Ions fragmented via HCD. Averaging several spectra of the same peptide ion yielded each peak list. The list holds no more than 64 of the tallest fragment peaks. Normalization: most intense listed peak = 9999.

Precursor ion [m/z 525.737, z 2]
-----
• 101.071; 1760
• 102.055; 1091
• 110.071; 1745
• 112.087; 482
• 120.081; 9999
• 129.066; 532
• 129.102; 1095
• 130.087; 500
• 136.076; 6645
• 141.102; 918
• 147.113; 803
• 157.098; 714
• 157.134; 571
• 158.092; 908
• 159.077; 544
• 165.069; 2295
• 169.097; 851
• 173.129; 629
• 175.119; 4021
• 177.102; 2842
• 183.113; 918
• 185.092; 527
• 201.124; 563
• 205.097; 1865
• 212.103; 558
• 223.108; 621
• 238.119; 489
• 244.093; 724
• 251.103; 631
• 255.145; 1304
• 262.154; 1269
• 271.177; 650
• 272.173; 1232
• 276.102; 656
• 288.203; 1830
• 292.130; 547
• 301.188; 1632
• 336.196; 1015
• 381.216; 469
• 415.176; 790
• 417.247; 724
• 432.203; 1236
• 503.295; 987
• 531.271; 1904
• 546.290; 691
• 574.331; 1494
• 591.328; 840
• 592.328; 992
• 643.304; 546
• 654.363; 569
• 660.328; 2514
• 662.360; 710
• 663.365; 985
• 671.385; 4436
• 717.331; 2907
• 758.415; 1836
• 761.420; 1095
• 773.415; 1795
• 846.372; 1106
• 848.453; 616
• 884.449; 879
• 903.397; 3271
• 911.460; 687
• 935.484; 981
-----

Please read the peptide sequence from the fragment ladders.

Given a precursor m/z of 525.737 and a charge of 2+, the neutral mass equals 1049.459 Da.

The y series goes from the C-terminus, and its starting value is water plus a proton (19.018):
y1 175.119: +156.101 = R
y2 272.173: +97.054 = P
y? 432.203: +160.030 = a gap, perhaps C + G
y? 531.271: +99.068 = V
y? 717.331: +186.060 = a gap, perhaps W, or A + D, or E + G
y? 846.372: +129.041 = E
y? 903.397: +57.025 = G
MH+ minus the last y ion: 147.07 = F

That gives FGE(186.060 Da)V(160.030 Da)PR; these steps do not settle the rest.

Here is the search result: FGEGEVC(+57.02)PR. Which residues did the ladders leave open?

Gap 186.060 -> GE (186.064)
Gap 160.030 -> C(+57.02) (160.031)
Its calculated mass is 1049.460 Da, and the precursor gives 1049.459.

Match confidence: 99%
Annotation:
ion	m/z
imm F	120.081
y1	175.119
y8	903.397
y6	717.331
a2	177.102
y4	531.271
b2	205.097
y2-NH3	255.145
y3	432.203
y2	272.173
y7	846.372
imm E	102.055
y1-NH3	158.092
y3-NH3	415.176
internal GEG	244.093
imm R-NH3	112.087